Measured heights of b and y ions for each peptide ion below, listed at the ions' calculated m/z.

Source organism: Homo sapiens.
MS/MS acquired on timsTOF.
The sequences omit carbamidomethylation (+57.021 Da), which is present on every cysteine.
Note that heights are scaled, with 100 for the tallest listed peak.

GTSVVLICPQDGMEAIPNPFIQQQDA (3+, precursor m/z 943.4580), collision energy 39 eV
333.140	100 <y3+>
444.245	54 <b5+>
461.199	78 <y4+>
557.329	74 <b6+>
589.258	61 <y5+>
670.413	80 <b7+>
702.342	43 <y6+>
830.444	32 <b8+>
946.463	36 <y8+>
1157.559	49 <y10+>
1227.604	36 <b12+>
1270.643	22 <y11+>
1558.724	38 <b15+>

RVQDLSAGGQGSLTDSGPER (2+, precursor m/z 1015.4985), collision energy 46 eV
499.262	91 <b4+>
545.268	100 <y5+>
699.378	45 <b6+>
1012.517	71 <b10+>
1018.480	33 <y10+>
1203.560	97 <y12+>
1485.729	40 <b15+>

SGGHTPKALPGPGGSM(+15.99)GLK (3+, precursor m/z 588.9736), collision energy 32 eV
269.124	42 <b6++>
333.168	43 <y7++>
333.172	42 <b7++>
502.270	90 <b11++>
665.329	59 <y7+>
665.337	100 <b7+>
762.381	30 <y8+>
916.456	20 <y10+>
1100.577	13 <y12+>
1100.585	22 <b12+>

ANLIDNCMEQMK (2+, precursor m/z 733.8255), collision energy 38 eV
299.171	94 <b3+>
406.212	100 <y3+>
535.254	85 <y4+>
826.326	60 <y6+>
940.369	27 <y7+>
1055.396	60 <y8+>
1168.479	69 <y9+>
1189.498	43 <b10+>

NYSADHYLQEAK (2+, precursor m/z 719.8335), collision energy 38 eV
218.150	57 <y2+>
278.114	61 <b2+>
347.193	43 <y3+>
475.251	20 <y4+>
588.335	100 <y5+>
688.269	30 <b6+>
751.398	17 <y6+>
888.457	8 <y7+>
964.416	12 <b8+>
1003.484	41 <y8+>
1074.521	75 <y9+>
1092.474	13 <b9+>
1161.553	44 <y10+>
1292.554	49 <b11+>

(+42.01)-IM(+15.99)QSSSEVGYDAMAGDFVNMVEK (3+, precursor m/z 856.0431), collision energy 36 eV
276.155	40 <y2+>
375.224	41 <y3+>
506.264	28 <y4+>
555.268	58 <y10++>
605.260	25 <b5+>
620.307	100 <y5+>
620.789	60 <y11++>
656.307	38 <y12++>
713.821	42 <y13++>
719.376	24 <y6+>
795.352	52 <y14++>
866.444	42 <y7+>
873.397	46 <y16++>
981.471	34 <y8+>
1038.492	81 <y9+>
1109.530	61 <y10+>
1240.570	27 <y11+>
1311.607	29 <y12+>

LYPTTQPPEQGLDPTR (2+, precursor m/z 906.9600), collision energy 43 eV
373.219	57 <y3+>
488.246	53 <y4+>
601.330	64 <y5+>
658.352	48 <y6+>
898.467	20 <b8+>
1012.506	100 <y9+>
1109.559	25 <y10+>
1536.765	51 <y14+>

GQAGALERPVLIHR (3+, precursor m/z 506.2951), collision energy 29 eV
312.178	15 <y2+>
425.262	15 <y3+>
445.788	21 <y7++>
510.309	30 <y8++>
566.851	56 <y9++>
602.370	35 <y10++>
603.354	30 <b12++>
630.880	66 <y11++>
666.399	100 <y12++>
734.467	29 <y6+>
1019.611	2 <y8+>

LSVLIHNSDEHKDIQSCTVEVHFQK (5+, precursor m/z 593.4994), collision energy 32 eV
300.192	72 <b3+>
413.276	71 <b4+>
422.240	14 <y3+>
443.743	100 <y7++>
526.360	11 <b5+>
559.299	65 <y4+>
658.367	29 <y5+>
787.410	82 <y6+>
801.418	38 <b14++>
859.930	63 <y14++>
1151.032	65 <y19++>
1362.647	13 <y11+>

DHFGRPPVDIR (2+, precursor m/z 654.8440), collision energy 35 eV
253.093	81 <b2+>
288.203	100 <y2+>
403.230	68 <y3+>
613.284	32 <b5+>
696.404	24 <y6+>
807.390	82 <b7+>
906.458	44 <b8+>
1021.485	74 <b9+>

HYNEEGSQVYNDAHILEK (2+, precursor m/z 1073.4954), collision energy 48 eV
639.382	83 <y5+>
710.420	80 <y6+>
939.489	100 <y8+>
1044.438	59 <b9+>
1207.501	48 <b10+>